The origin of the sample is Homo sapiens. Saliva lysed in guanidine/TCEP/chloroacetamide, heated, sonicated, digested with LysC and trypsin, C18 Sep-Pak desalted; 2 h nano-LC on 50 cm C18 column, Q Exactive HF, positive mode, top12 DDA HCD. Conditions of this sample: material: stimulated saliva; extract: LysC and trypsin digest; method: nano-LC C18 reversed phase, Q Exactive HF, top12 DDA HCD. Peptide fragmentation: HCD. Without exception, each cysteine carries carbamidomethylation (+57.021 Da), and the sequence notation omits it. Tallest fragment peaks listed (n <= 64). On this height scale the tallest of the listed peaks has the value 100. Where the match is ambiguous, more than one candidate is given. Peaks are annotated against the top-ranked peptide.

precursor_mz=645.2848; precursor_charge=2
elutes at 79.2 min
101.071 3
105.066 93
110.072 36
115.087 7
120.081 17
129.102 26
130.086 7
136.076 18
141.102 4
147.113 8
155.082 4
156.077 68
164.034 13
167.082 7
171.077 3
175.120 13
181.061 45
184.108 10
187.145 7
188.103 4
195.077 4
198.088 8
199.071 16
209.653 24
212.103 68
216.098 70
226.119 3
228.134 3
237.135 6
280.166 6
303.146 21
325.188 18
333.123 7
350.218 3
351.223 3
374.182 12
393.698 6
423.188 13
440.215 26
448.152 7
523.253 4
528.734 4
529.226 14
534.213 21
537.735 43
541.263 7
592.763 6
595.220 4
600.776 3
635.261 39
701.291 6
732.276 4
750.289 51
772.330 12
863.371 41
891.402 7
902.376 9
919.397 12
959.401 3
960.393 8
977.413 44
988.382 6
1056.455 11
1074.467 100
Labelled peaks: 156.077 y(1) +H, 303.146 y(2) +F, 374.182 y(3) +A, 534.213 y(4) +C, 635.261 y(5) +T, 750.289 y(6) +D, 863.371 y(7) +L, 977.413 y(8) +N, 1074.467 y(9) +P, 537.735 y(9) 2+, 216.098 b(2) +SQ, 732.276 y(6)-H2O, 423.188 y(7)-H2O 2+, 959.401 y(8)-H2O, 960.393 y(8)-NH3, 1056.455 y(9)-H2O, 528.734 y(9)-H2O 2+, 529.226 y(9)-NH3 2+, 592.763 y(10)-H2O 2+, 198.088 b(2)-H2O, 199.071 b(2)-NH3, 523.253 b(5)-NH3, 188.103 a(2), 184.108 internal PN-CO, 212.103 internal PN, 226.119 internal QP, 228.134 internal NL, 325.188 internal PNL, 333.123 internal TCA, 440.215 internal PNLD, 448.152 internal DTCA, 541.263 internal PNLDT, 701.291 internal PNLDTC, 101.071 imm. Q, 110.072 imm. H, 120.081 imm. F
Best candidate: SQPNLDTCAFH (0.99)
Modifications: only the fixed ones
Elemental formula: C54H80N16O19S
Calculated monoisotopic mass: 1288.5506 Da
Error: +3.4 ppm
Intensity explained: 69%
Cleavages seen: 9 of 10
Observed mass: 1288.555 Da